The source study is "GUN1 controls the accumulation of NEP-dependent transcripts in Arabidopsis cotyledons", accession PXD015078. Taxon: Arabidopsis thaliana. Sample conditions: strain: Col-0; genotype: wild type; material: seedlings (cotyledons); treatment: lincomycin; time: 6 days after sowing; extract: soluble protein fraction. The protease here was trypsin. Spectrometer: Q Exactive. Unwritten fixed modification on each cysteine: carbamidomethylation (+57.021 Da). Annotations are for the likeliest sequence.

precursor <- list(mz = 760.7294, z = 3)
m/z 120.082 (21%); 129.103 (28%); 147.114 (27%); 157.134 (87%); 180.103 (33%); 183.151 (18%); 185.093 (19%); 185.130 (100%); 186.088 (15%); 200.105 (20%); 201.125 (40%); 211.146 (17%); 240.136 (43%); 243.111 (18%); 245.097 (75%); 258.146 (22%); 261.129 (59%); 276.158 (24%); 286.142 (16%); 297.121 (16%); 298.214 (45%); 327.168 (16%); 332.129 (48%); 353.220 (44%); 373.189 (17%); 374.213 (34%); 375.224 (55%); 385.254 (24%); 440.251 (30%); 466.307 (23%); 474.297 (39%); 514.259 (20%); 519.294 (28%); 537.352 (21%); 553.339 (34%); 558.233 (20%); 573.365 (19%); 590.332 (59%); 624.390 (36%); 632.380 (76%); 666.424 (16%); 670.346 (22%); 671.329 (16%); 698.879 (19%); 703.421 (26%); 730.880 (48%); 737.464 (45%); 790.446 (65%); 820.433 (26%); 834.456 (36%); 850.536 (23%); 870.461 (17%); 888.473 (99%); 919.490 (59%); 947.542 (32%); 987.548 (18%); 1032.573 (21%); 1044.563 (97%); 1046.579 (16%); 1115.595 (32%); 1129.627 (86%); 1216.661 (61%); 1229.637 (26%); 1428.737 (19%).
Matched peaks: y5 (519.294), y6 +A (590.332), y7 +L (703.421), y8 +S (790.446), y9 +E (919.490), y10 +L (1032.573), y11 +P (1129.627), y12 +S (1216.661), y14++ +PM[Oxidation] (730.880), b2 +IM[Oxidation] (261.129), b3 +L (374.213), b7 (820.433), y14-CH4SO++ (698.879), int(SAV-H2O) (240.136), int(SAV) (258.146), int(PM[Oxidation]S) (332.129)
ID: IM[Oxidation]LYSPVPM[Oxidation]SPLESLASSAVR
Match confidence: 99%
Runners-up: n/a
Mods: oxidation on M2 and oxidation on M9 | Elemental formula: C100H166N24O32S2 | Calculated mass: 2279.1541 Da | Precursor mass error: +5.4 ppm | Explained intensity: 30% | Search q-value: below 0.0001 | Protein's organism: Arabidopsis thaliana | Precursor neutral mass: 2279.166 Da